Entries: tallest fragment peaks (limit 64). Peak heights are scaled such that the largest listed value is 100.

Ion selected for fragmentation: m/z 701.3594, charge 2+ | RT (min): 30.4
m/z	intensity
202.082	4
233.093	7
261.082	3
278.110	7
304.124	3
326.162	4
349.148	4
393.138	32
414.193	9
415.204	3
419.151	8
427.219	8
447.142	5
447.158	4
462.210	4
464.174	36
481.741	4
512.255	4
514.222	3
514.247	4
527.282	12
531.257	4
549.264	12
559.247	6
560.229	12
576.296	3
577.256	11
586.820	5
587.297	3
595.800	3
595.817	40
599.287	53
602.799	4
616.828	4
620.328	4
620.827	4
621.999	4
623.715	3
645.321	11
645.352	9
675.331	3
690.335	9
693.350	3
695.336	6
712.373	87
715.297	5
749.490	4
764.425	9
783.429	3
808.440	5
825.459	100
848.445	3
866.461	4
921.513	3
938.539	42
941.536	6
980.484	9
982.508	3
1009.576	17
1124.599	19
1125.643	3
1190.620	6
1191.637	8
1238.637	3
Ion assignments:
261.082	b_2-NH3
278.110	b_2
393.138	b_3
414.193	int(NDAL)
447.158	b_4-NH3
464.174	b_4
512.255	y_4
549.264	a_5
559.247	b_5-H2O
560.229	b_5-NH3
577.256	b_5
599.287	y_5
690.335	b_6
695.336	y_6-NH3
712.373	y_6
808.440	y_7-NH3
825.459	y_7
921.513	y_8-NH3
938.539	y_8
1009.576	y_9
1124.599	y_10
1238.637	y_11
First choice: YNDALIISEHAR
P(correct): 99%
Formula: C61H96N18O20 | Theoretical neutral mass: 1400.7048 Da | Matched intensity: 66% | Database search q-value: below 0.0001 | Source protein: Antiviral innate immune response receptor RIG-I (RIGI, O95786) | Protein's organism: Homo sapiens | Measured neutral mass: 1400.704 Da

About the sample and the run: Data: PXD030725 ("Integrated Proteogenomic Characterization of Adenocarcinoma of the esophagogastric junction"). In terms of species, the sample is from Homo sapiens. Sample conditions: material: esophagogastric junction tissue. Proteins were digested with trypsin. Instrument of acquisition: autoflex.